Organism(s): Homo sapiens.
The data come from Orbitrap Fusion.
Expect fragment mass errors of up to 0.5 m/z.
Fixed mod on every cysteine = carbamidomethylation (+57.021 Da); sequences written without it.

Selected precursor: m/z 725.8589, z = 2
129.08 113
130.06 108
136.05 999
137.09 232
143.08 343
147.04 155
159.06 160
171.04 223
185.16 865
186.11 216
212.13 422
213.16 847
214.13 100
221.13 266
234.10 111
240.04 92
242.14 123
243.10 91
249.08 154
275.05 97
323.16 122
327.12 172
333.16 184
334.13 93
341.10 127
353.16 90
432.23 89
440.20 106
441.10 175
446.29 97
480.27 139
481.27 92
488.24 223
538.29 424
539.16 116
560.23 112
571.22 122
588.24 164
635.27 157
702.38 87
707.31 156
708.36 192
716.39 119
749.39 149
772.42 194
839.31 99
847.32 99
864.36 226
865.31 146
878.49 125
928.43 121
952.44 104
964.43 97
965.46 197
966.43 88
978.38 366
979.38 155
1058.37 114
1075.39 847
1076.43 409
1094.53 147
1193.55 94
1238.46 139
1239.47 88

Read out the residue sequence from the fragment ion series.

Neutral precursor mass: 1449.703 Da, from m/z 725.8589 at charge 2+.

y series, C-terminal residue first, counted from water plus a proton (19.018):
y(n) 212.13: +193.11 = an open gap
y(n) 341.10: +128.97 = E
y(n) 488.24: +147.14 = F
y(n) 635.27: +147.03 = F
y(n) 749.39: +114.12 = N
y(n) 864.36: +114.97 = D
y(n) 978.38: +114.02 = N
y(n) 1075.39: +97.01 = P
y(n) 1238.46: +163.07 = Y
Final y -> MH+: 212.25 = a gap, perhaps D + P, or L/I + V

The b ladder begins at 1.007 (a proton) and is read from the N-terminus:
b2 213.16: +212.15 = a gap, perhaps D + P, or L/I + V
b(n) 702.38: +489.22 = an open gap

So far the sequence reads <212.15>YPNDNFFE<193.11>, with masses in place of the unread parts.

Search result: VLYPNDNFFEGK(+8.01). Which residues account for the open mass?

The gap of 212.15 is VL, calculated 212.152.
The gap of 193.11 is GK(+8.01), calculated 193.131.
The peptide's calculated mass is 1449.702 Da.

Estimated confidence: firm, 99%
Peak annotations: y2 = 212.13 | y3 = 341.10 | y4 = 488.24 | y5 = 635.27 | y6 = 749.39 | y7 = 864.36 | y8 = 978.38 | y9 = 1075.39 | y9^2 = 538.29 | y10 = 1238.46 | b2 = 213.16 | b6 = 702.38 | y3-H2O = 323.16 | y7-NH3 = 847.32 | a2 = 185.16 | Y immonium = 136.05 | y7+i = 865.31 | y8+i = 979.38 | y9+i = 1076.43